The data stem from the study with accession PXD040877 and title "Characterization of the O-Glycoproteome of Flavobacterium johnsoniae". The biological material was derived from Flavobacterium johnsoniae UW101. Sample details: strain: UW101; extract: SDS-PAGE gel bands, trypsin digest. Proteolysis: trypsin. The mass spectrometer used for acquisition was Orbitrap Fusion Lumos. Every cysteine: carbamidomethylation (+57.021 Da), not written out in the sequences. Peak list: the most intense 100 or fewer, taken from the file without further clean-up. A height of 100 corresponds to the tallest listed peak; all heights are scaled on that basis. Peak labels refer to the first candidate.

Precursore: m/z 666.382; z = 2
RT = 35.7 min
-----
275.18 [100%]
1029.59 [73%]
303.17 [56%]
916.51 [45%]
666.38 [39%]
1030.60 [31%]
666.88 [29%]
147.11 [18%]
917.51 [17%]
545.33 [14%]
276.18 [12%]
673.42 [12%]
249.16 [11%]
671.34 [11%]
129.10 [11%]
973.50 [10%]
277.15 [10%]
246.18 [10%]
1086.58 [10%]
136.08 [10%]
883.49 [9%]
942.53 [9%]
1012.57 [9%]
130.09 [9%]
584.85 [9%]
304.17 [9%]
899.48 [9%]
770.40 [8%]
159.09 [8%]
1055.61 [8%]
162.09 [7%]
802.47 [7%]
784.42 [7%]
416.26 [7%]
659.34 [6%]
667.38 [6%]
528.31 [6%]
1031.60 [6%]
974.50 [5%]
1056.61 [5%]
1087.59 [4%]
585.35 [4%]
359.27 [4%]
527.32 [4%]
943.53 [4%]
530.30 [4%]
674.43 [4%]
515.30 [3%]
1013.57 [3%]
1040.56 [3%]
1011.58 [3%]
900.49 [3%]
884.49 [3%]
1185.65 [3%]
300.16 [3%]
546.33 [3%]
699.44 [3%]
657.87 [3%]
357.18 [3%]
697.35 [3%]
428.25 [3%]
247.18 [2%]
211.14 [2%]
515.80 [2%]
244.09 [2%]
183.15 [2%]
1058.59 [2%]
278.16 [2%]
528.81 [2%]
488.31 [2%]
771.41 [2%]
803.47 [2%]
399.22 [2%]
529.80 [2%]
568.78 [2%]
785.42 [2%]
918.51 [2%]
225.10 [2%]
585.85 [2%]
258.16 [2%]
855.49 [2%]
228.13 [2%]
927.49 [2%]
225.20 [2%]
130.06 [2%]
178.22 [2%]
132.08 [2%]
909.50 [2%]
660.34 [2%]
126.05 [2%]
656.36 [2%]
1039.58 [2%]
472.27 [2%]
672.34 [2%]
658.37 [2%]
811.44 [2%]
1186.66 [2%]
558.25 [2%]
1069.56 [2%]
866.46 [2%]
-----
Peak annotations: 275.18 (a2) | 1029.59 (y9) | 303.17 (b2) | 916.51 (y8) | 666.38 (precursor 2+) | 1030.60 (y9 isotope) | 666.88 (precursor 2+ isotope) | 147.11 (y1) | 917.51 (y8 isotope) | 545.33 (y5) | 276.18 (a2 isotope) | 673.42 (y6) | 129.10 (y1-H2O) | 973.50 (b8) | 246.18 (y2) | 1086.58 (b9) | 136.08 (imm. Y) | 1012.57 (y9-NH3) | 130.09 (y1-NH3) | 304.17 (b2 isotope) | 899.48 (y8-NH3) | 770.40 (b6-NH3) | 162.09 (a1) | 802.47 (y7) | 416.26 (b3) | 659.34 (b5) | 667.38 (precursor 2+ 2nd isotope) | 1031.60 (y9 2nd isotope) | 974.50 (b8 isotope) | 1087.59 (b9 isotope) | 359.27 (y3) | 527.32 (y5-H2O) | 530.30 (b4) | 674.43 (y6 isotope) | 515.30 (y9 2+) | 1013.57 (y9-NH3 isotope) | 1011.58 (y9-H2O) | 900.49 (y8-NH3 isotope) | 1185.65 (b10) | 300.16 (internal GEL) | 546.33 (y5 isotope) | 657.87 (precursor-NH3 2+) | 357.18 (internal INE) | 428.25 (internal KGEL) | 515.80 (y9 2+ isotope) | 244.09 (internal NE) | 1058.59 (a9) | 488.31 (y4) | 771.41 (b6-NH3 isotope) | 803.47 (y7 isotope) | 399.22 (internal GELV) | 918.51 (y8 2nd isotope) | 228.13 (internal IN) | 660.34 (b5 isotope) | 658.37 (precursor-NH3 2+ isotope) | 1186.66 (b10 isotope) | 1069.56 (b9-NH3)
Possible peptides:
1. [+26.0157]-YLINEKGELVK [70%]